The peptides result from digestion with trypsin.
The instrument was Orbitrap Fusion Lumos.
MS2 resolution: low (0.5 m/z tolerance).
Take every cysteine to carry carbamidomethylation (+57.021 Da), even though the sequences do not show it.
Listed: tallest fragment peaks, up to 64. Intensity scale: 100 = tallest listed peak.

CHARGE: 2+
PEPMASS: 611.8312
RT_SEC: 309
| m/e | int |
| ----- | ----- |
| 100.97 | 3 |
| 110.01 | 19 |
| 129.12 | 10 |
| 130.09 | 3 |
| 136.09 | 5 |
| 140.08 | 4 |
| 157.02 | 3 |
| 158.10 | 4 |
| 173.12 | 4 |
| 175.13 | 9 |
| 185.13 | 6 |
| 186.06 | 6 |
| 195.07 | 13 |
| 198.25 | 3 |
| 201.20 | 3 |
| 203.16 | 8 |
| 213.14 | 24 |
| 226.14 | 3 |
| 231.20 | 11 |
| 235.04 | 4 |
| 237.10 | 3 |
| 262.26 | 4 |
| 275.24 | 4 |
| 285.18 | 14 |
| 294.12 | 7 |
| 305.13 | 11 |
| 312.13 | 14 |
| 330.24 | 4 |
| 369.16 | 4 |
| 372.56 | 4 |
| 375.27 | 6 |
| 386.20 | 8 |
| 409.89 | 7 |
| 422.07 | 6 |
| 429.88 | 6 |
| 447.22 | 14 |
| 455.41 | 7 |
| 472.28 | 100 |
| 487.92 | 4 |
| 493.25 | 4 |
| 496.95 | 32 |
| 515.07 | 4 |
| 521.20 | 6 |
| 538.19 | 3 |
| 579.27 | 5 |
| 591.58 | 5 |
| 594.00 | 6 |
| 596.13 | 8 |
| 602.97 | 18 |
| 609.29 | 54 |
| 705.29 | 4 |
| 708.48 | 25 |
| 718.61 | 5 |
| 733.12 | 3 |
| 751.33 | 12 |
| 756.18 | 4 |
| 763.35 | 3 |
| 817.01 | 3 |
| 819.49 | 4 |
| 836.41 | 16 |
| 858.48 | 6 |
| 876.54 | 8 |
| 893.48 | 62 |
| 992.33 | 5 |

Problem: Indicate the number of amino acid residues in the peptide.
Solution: It has 11 residues.

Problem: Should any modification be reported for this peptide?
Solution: No modifications to list.

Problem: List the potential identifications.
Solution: ETVGQVHPLSR
Posterior probability: 99%

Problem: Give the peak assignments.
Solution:
| m/z | ion |
|---|---|
| 472.28 | y4 |
| 893.48 | y8 |
| 609.29 | y5 |
| 496.95 | y9^2+ |
| 708.48 | y6 |
| 213.14 | b2-H2O |
| 110.01 | immonium H |
| 602.97 | precursor-H2O^2+ |
| 836.41 | y7 |
| 447.22 | y8^2+ |
| 312.13 | b3-H2O |
| 751.33 | b7 |
| 305.13 | y5^2+ |
| 231.20 | b2 |
| 175.13 | y1 |
| 876.54 | y8-NH3 |
| 203.16 | a2 |
| 375.27 | y3 |
| 158.10 | y1-NH3 |
| 819.49 | y7-NH3 |
| 262.26 | y2 |
| 369.16 | b4-H2O |
| 330.24 | b3 |
| 157.02 | y1-H2O |

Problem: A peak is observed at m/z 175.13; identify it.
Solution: m/z 175.13 corresponds to y1, i.e. the last residue (R), charge 1+.

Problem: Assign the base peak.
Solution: m/z 472.28, ion y4, the last 4 residues (PLSR), charge 1+.

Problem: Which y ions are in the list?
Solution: y1, y2, y3, y4, y5, y6, y7, y8 and y9.

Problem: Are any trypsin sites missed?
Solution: The peptide contains none.